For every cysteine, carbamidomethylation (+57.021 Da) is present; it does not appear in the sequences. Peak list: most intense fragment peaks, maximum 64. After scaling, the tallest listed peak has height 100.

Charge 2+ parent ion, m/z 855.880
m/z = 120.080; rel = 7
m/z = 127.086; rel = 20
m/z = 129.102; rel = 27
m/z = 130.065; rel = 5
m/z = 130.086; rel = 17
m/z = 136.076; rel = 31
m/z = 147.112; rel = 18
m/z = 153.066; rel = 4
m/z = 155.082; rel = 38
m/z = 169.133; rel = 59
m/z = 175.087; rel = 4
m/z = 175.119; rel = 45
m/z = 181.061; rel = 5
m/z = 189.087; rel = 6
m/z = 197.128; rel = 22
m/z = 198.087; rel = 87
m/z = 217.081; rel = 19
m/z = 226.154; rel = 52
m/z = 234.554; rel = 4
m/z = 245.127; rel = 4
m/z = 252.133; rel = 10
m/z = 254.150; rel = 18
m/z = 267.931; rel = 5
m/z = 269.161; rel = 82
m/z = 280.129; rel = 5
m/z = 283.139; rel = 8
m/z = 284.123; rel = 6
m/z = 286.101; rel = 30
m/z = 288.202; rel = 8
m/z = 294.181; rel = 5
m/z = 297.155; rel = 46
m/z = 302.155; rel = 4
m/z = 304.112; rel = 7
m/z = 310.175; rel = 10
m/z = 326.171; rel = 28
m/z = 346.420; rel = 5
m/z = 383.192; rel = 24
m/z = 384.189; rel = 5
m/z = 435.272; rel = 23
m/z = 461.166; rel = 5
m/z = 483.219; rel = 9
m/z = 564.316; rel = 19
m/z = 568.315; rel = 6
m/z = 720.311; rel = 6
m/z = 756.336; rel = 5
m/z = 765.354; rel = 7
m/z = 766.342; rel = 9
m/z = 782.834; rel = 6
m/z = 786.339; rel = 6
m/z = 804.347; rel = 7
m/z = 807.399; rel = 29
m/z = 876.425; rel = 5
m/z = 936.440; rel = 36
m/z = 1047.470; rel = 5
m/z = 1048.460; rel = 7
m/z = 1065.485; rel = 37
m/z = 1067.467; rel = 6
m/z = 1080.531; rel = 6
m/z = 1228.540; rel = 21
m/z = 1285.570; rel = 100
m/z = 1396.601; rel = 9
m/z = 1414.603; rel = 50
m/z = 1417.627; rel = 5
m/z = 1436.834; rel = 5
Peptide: (+43.01)-GPVEGYEENEEFLR
Confidence: 99%
Elemental formula: C74H107N19O28 | Share of listed intensity explained: 65% | Bond coverage: 11 of 13 | Neutral mass: 1709.745 Da | Residues whose order the peaks leave open: G1-P2, N9-E10
What each peak is: 175.119 y1, 288.202 y2, 435.272 y3, 564.316 y4, 807.399 y6, 936.440 y7, 1065.485 y8, 1228.540 y9, 1285.570 y10, 1414.603 y11, 198.087 b2, 297.155 b3, 483.219 b5, 1047.470 y8-18, 1048.460 y8-17, 1396.601 y11-18, 269.161 a3, 169.133 int PV-28, 197.128 int PV, 326.171 int PVE, 383.192 int PVEG, 120.080 imm. F, 136.076 imm. Y

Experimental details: The sample material stems from Homo sapiens. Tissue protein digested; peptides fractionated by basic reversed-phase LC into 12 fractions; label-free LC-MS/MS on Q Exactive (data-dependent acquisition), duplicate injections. Sample conditions: material: lung tissue; clinical group: lung squamous cell carcinoma tumor; method: label-free LC-MS/MS, Q Exactive, basic reversed-phase fractionation; fraction: bRPLC fraction 11. Proteins were digested with trypsin. The fragmentation method was HCD.